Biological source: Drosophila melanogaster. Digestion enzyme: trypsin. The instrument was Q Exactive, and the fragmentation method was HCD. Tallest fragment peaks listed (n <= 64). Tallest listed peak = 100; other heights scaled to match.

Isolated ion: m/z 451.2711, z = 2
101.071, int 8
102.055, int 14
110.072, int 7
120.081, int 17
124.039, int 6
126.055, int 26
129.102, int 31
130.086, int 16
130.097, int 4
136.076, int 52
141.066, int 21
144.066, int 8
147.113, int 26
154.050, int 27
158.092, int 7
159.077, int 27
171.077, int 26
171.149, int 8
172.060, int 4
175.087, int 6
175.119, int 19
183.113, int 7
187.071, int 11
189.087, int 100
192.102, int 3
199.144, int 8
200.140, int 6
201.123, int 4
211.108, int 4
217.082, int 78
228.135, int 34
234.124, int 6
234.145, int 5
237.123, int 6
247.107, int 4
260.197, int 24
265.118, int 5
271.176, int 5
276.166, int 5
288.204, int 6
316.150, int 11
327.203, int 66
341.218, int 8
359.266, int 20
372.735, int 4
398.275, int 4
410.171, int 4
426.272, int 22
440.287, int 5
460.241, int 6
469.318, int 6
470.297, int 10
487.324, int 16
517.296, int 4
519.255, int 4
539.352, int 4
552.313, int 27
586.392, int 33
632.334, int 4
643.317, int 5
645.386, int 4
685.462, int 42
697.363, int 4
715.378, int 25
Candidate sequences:
  SEVVQVIK, 0.99
Mods: none
Elemental formula: C40H72N10O13
Explained intensity: 52%
Order not shown by the fragments: S1-E2
Identified fragments: 147.113 [y1] | 260.197 [y2] | 359.266 [y3] | 487.324 [y4] | 586.392 [y5] | 685.462 [y6] | 217.082 [b2] | 316.150 [b3] | 129.102 [y1-H2O] | 130.086 [y1-NH3] | 470.297 [y4-NH3] | 189.087 [a2] | 327.203 [internal VVQ] | 341.218 [internal QVI] | 426.272 [internal VVQV] | 440.287 [internal VQVI] | 101.071 [Q immonium] | 102.055 [E immonium]